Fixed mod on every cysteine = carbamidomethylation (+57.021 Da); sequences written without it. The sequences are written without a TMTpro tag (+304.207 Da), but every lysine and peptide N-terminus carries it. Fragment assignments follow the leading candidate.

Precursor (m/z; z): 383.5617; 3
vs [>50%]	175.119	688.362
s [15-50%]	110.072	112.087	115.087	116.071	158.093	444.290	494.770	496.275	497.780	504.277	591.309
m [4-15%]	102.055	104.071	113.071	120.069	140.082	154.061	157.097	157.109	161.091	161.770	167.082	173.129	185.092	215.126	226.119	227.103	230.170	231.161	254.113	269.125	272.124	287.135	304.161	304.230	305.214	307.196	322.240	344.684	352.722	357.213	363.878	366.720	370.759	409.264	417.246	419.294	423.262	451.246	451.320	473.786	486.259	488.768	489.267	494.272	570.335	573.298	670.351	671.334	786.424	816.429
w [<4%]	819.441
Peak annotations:
y1 +R: 175.12
y2 +E: 304.16
y3 +L: 417.25
y4 +S: 504.28
y5 +S: 591.31
y6 +P: 688.36
y6++: 344.68
b1++ +R: 231.16
b4++ +PSS: 366.72
b5++ +L: 423.26
y1-H2O: 157.11
y1-NH3: 158.09
y2-NH3: 287.14
y5-H2O: 573.30
y6-H2O: 670.35
y6-NH3: 671.33
PS-CO internal: 157.10
PS-H2O internal: 167.08
PS internal: 185.09
PSS-H2O internal: 254.11
PSS internal: 272.12
imm E: 102.06
imm R-NH3: 112.09
whole tag: 305.21
Candidate: RPSSLER, confident, 99%
Formula: C42[13C]7H86N14[15N]2O15; Intensity explained: 54%; Bonds covered: 6 of 6; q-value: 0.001; Protein match: Filaggrin (FLG, P20930); Position in protein: 124-130; Neutral mass: 1147.663 Da; Stretches of unproven order: none

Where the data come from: Sample: Homo sapiens. Sample conditions: strain: PC3; fraction: 5. Digestion was done with trypsin. Which instrument and fragmentation? Q Exactive and HCD.